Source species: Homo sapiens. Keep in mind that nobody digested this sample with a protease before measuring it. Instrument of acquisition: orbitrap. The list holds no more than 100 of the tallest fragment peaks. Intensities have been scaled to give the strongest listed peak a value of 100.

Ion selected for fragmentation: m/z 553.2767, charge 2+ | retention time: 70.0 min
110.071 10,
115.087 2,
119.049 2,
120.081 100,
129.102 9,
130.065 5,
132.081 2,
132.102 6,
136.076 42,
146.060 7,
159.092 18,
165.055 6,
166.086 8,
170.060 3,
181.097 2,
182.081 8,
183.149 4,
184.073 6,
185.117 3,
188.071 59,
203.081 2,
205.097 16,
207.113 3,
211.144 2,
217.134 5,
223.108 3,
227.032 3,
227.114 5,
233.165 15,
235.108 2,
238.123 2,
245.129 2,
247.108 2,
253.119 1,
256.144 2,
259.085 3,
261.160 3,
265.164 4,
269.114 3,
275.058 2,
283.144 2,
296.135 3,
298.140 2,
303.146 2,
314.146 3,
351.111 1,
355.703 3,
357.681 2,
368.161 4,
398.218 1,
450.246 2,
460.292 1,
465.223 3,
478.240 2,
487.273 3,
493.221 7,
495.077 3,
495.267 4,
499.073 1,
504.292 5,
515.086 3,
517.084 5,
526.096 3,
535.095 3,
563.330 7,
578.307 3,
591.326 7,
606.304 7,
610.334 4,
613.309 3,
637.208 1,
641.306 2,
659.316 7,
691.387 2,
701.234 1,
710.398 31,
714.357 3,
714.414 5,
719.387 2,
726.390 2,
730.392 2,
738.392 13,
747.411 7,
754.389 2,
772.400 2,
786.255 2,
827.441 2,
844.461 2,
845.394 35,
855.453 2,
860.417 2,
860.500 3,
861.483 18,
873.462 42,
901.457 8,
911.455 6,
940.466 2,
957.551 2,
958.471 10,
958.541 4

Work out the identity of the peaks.
120.08 F immonium, 136.08 Y immonium, 159.09 W immonium, 205.10 y1, 233.17 a2, 261.16 b2, 368.16 y2, 478.24 int SRSF, 504.29 b4, 563.33 a5, 591.33 b5, 710.40 a6, 738.39 b6, 845.39 y6, 873.46 a7, 901.46 b7, 940.47 y7-18, 958.47 y7

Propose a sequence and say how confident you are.
FLSRSFYW
ID confidence: almost certain, 99%
Competing matches: none

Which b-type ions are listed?
b2, b4, b5, b6 and b7.